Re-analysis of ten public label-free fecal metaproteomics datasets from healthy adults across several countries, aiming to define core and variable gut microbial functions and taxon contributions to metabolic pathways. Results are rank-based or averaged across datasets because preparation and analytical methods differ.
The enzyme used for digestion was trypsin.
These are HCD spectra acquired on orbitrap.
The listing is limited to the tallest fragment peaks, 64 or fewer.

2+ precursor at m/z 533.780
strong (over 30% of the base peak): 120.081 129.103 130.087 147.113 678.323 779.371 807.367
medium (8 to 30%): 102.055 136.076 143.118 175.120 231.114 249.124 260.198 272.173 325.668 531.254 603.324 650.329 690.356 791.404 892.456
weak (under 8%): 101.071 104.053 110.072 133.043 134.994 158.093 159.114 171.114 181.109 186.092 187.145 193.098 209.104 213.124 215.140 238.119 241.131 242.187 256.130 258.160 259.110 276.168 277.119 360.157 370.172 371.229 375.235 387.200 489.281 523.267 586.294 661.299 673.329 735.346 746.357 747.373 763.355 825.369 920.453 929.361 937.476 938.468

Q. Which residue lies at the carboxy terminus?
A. K, lysine.

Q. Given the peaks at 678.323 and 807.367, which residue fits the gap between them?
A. With a residue mass of 129.043, glutamate (E) matches the gap of 129.044.

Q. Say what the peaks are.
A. 147.113 y1; 260.198 y2; 258.160 b2; 387.200 b3; 531.254 b5; 678.323 b6; 807.367 b7; 920.453 b8; 129.103 y1-H2O; 130.087 y1-NH3; 242.187 y2-H2O; 371.229 y3-H2O; 791.404 y7-H2O; 241.131 b2-NH3; 370.172 b3-NH3; 661.299 b6-NH3; 650.329 a6; 779.371 a7; 892.456 a8; 249.124 int(FE-CO); 259.110 int(FE-H2O); 277.119 int(FE); 102.055 E immonium; 120.081 F immonium

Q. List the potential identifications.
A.
- TRESGFEIK 99%